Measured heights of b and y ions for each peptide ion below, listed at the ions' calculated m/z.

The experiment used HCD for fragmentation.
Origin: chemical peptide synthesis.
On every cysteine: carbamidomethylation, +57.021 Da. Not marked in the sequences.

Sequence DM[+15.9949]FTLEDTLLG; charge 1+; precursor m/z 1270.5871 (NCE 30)
263.070 / 100 = b2
410.138 / 48 = b3
511.186 / 98 = b4
624.270 / 37 = b5
753.312 / 45 = b6
868.339 / 15 = b7
969.387 / 31 = b8

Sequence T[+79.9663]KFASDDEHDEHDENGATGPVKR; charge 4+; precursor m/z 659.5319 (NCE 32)
167.117 / 3 = y4+++
175.119 / 20 = y1
250.171 / 18 = y4++
278.682 / 20 = y5++
329.206 / 33 = y6++
364.724 / 7 = y7++
393.235 / 7 = y8++
402.282 / 4 = y3
450.257 / 7 = y9++
499.335 / 41 = y4
508.906 / 6 = y14+++
514.778 / 5 = y10++
554.592 / 14 = y15+++
556.357 / 74 = y5
572.291 / 21 = y11++
597.607 / 24 = y16+++
640.821 / 18 = y12++
657.404 / 100 = y6
674.291 / 10 = y18+++
703.302 / 39 = y19+++
705.342 / 11 = y13++
726.981 / 65 = y20+++
728.441 / 16 = y7
762.856 / 21 = y14++
776.004 / 92 = y21+++
785.463 / 20 = y8
818.702 / 12 = y22+++
831.385 / 14 = y15++
895.906 / 7 = y16++
899.506 / 18 = y9
953.420 / 6 = y17++
1054.449 / 22 = y19++
1089.968 / 8 = y20++

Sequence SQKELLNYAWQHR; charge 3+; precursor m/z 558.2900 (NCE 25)
175.119 / 16 = y1
216.098 / 37 = b2
312.178 / 15 = y2
313.662 / 13 = y4++
344.193 / 3 = b3
349.180 / 18 = y5++
407.227 / 15 = b7++
430.712 / 16 = y6++
440.236 / 32 = y3
473.235 / 4 = b4
487.733 / 19 = y7++
488.759 / 24 = b8++
524.277 / 6 = b9++
544.275 / 16 = y8++
586.320 / 9 = b5
600.817 / 10 = y9++
626.316 / 88 = y4
665.339 / 24 = y10++
697.353 / 49 = y5
699.404 / 15 = b6
729.386 / 100 = y11++
813.446 / 24 = b7
860.416 / 16 = y6
974.459 / 10 = y7
976.510 / 4 = b8
1047.547 / 10 = b9

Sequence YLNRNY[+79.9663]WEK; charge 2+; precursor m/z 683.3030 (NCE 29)
147.113 / 55 = y1
276.155 / 23 = y2
277.155 / 12 = b2
452.689 / 5 = b6++
462.235 / 10 = y3
545.229 / 33 = y7++
545.729 / 14 = b7++
601.771 / 17 = y8++
610.250 / 15 = b8++
819.307 / 6 = y5
904.371 / 36 = b6
1089.451 / 19 = y7
1090.451 / 71 = b7
1219.493 / 100 = b8